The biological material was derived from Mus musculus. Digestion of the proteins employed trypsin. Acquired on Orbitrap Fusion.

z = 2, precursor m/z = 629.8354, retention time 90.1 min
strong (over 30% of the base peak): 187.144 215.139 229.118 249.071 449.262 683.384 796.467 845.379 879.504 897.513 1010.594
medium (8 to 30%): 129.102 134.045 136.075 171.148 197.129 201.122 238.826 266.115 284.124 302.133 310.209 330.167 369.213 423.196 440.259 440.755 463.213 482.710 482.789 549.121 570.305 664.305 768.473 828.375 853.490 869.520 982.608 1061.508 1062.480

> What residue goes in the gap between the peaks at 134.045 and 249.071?
A gap of 115.026 fits aspartate (D), residue mass 115.027.

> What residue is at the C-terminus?
D = aspartate.

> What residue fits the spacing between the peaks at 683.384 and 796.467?
Subtraction gives 113.083, which matches the residue mass of leucine or isoleucine (L/I) (113.084).

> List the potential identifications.
RPQTSLLTLDD (near certain)

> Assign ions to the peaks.
  134.045 y1+
  187.144 int LT-CO
  197.129 int LT-H2O
  201.122 int SL
  215.139 int LT
  229.118 int LD
  249.071 y2+
  330.167 int TLD
  440.259 b8-H2O++
  449.262 b8++
  570.305 b5+
  683.384 b6+
  768.473 a7+
  796.467 b7+
  869.520 a8+
  879.504 b8-H2O+
  897.513 b8+
  982.608 a9+
  1010.594 b9+

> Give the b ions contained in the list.
b5, b6, b7, b8 and b9.